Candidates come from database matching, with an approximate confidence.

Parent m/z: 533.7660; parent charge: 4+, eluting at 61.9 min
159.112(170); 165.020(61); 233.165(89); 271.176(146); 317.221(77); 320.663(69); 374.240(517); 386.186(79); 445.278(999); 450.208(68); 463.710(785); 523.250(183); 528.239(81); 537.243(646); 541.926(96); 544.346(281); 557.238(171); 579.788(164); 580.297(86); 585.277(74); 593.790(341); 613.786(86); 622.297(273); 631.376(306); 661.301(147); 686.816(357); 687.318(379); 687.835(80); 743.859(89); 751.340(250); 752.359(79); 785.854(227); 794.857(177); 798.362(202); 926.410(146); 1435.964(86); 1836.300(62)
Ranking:
  ERYPDHQFIGEESVAGGLK (confidence 99%)
Modified residues: none
Mass error: +0.7 ppm
Share of listed intensity explained: 80%
Protein match: Inositol-1-monophosphatase (RvY_07020-1, A0A1D1V0J0)
Fragment matches: [(317.221, "y3 +GLK"), (159.112, "y3++"), (374.240, "y4 +G"), (445.278, "y5 +A"), (544.346, "y6 +V"), (631.376, "y7 +S"), (661.301, "b5"), (798.362, "b6 +H"), (926.410, "b7 +Q"), (463.710, "b7++"), (537.243, "b8++ +F"), (593.790, "b9++ +I"), (622.297, "b10++ +G"), (686.816, "b11++ +E"), (751.340, "b12++ +E"), (794.857, "b13++ +S"), (528.239, "b8-H2O++"), (585.277, "b9-NH3++"), (613.786, "b10-NH3++"), (785.854, "b13-H2O++"), (687.318, "b11++ M+1")]

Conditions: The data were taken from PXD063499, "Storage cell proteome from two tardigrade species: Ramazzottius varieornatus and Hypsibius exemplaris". Organisms in this study: Ramazzottius varieornatus and Hypsibius exemplaris. Enzymatic digestion was performed using trypsin. Run on Orbitrap Exploris 480, fragmented with HCD.